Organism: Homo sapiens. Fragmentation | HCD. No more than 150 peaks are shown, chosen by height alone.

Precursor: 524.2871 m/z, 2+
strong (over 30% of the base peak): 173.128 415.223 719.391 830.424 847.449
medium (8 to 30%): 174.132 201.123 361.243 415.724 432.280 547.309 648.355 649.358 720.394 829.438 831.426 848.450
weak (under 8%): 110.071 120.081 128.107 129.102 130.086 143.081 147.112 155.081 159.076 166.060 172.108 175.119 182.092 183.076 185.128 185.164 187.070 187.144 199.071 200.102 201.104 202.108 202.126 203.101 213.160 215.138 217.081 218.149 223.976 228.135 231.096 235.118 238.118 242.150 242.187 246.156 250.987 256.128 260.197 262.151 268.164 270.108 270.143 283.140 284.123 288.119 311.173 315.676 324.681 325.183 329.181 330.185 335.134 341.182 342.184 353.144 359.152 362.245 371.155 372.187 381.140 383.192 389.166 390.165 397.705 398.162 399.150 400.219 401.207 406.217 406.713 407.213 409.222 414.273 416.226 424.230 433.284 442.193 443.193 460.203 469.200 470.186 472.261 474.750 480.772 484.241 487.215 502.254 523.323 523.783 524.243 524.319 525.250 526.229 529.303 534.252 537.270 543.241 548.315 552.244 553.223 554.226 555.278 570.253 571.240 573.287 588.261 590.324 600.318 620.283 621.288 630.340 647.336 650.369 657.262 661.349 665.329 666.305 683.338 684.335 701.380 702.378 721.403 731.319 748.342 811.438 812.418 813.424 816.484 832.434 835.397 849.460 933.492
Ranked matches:
  SLQATDATLK	confident, 99%
Chemical formula: C44H78N12O17; Calculated mass: 1046.5608 Da; Precursor error: -1.1 ppm; Source protein: Tetratricopeptide repeat protein 7A (TTC7A, Q9ULT0); Taxon: Homo sapiens; Measured neutral mass: 1046.560 Da; Order not shown by the fragments: none
Fragment ions: 173.13: a2, 719.39: y7, 415.22: y8-H2O^2, 847.45: y8, 830.42: y8-NH3, 648.36: y6, 201.12: b2, 720.39: y7+i, 415.72: y8-H2O^2+i, 432.28: y4, 831.43: y8-NH3+i, 848.45: y8+i, 361.24: y3, 547.31: y5, 829.44: y8-H2O, 649.36: y6+i, 174.13: a2+i, 147.11: y1, 329.18: b3, 260.20: y2, 324.68: y6^2, 129.10: y1-H2O, 701.38: y7-H2O, 130.09: y1-NH3, 433.28: y4+i, 630.34: y6-H2O, 288.12: int ATD, 200.10: int QA, 424.23: y8^2, 548.32: y5+i, 242.15: int LQ, 849.46: y8+2i, 416.23: y8-H2O^2+2i, 721.40: y7+2i, 400.22: b4, 172.11: int QA-CO, 202.13: b2+i, 187.14: int TL-CO, 702.38: y7-H2O+i, 270.11: int ATD-H2O, 832.43: y8-NH3+2i, 484.24: b5-NH3, 414.27: y4-H2O, 362.25: y3+i, 201.10: int QA+i, 389.17: int TDAT, 217.08: int TD, 359.15: int ATDA, 480.77: y9^2, 187.07: int DA, 315.68: y6-H2O^2, 383.19: b4-NH3, 311.17: b3-H2O, 330.19: b3+i, 472.26: y9-NH3^2, 199.07: int TD-H2O, 215.14: int TL, 325.18: y6^2+i, 242.19: y2-H2O, 159.08: int DA-CO